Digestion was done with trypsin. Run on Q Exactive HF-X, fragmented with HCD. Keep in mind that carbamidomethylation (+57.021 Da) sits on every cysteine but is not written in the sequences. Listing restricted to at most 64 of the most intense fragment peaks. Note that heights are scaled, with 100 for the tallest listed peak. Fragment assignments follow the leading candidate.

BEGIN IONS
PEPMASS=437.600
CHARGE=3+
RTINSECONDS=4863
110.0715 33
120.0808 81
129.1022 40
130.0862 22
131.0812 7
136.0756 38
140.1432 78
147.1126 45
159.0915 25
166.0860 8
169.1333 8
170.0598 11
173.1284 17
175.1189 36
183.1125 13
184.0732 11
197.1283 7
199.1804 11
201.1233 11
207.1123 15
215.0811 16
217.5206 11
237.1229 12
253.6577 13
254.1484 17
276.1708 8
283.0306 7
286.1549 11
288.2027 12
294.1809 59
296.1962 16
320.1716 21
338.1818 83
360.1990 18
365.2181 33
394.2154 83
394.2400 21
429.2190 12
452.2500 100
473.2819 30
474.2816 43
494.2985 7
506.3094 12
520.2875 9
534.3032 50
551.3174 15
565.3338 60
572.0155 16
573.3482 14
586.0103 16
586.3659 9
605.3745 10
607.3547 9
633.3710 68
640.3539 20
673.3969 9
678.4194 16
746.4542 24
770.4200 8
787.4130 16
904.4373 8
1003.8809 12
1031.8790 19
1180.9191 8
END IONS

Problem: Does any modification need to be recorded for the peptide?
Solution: Modifications to report: none.

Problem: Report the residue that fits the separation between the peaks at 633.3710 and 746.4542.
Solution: A residue mass of 113.0841, that of leucine or isoleucine (L/I), matches the observed gap of 113.0832.

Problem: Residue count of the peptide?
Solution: A total of 12 residues.

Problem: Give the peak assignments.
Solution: 452.2500 -> y4 | 338.1818 -> b3 | 120.0808 -> imm. F | 633.3710 -> b6 | 565.3338 -> y5 | 294.1809 -> y2 | 534.3032 -> b5 | 147.1126 -> y1 | 129.1022 -> y1-H2O | 110.0715 -> imm. H | 365.2181 -> y3 | 746.4542 -> b7 | 130.0862 -> y1-NH3 | 320.1716 -> b3-H2O | 173.1284 -> a2 | 678.4194 -> y6 | 296.1962 -> internal-PVV | 183.1125 -> y3²⁺ | 506.3094 -> a5 | 201.1233 -> b2 | 605.3745 -> a6 | 276.1708 -> y2-H2O | 169.1333 -> internal-PV-CO | 197.1283 -> internal-PV

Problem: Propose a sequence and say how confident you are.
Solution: SIHPVVIISAFK, 99%

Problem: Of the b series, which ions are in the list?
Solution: b2, b3, b5, b6 and b7.

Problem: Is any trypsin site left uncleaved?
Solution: No, none.

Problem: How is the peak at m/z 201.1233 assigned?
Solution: For m/z 201.1233, the assignment is b2: the first 2 residues (SI), charge 1+.